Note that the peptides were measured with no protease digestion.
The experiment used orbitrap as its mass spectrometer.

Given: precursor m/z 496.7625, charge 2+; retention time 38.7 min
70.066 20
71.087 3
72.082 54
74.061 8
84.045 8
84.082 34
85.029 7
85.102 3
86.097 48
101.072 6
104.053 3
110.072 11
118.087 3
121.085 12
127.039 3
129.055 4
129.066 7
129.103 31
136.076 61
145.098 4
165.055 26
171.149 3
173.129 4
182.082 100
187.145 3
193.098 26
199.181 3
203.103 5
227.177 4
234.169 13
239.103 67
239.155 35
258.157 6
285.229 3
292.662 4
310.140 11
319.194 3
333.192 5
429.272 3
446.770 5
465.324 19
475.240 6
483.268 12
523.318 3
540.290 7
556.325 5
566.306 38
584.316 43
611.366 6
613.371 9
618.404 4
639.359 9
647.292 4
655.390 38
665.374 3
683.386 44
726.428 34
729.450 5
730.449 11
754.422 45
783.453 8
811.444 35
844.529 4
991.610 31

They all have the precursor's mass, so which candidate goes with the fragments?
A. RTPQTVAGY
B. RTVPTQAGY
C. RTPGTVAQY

A = RTPQTVAGY. Number of matched b and y ions: 10 for A, 7 for B and 5 for C.

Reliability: 99%
Marked peaks:
| m/z | ion |
|---|---|
| 182.082 | y1 |
| 239.103 | y2 |
| 310.140 | y3 |
| 258.157 | b2 |
| 483.268 | b4 |
| 584.316 | b5 |
| 292.662 | b5++ |
| 683.386 | b6 |
| 754.422 | b7 |
| 811.444 | b8 |
| 566.306 | b5-H2O |
| 665.374 | b6-H2O |
| 333.192 | b6-H2O++ |
| 556.325 | a5 |
| 655.390 | a6 |
| 726.428 | a7 |
| 783.453 | a8 |
| 129.066 | internal AG |
| 70.066 | immonium P |
| 72.082 | immonium V |
| 74.061 | immonium T |
| 84.045 | immonium Q-NH3 |
| 101.072 | immonium Q |
| 136.076 | immonium Y |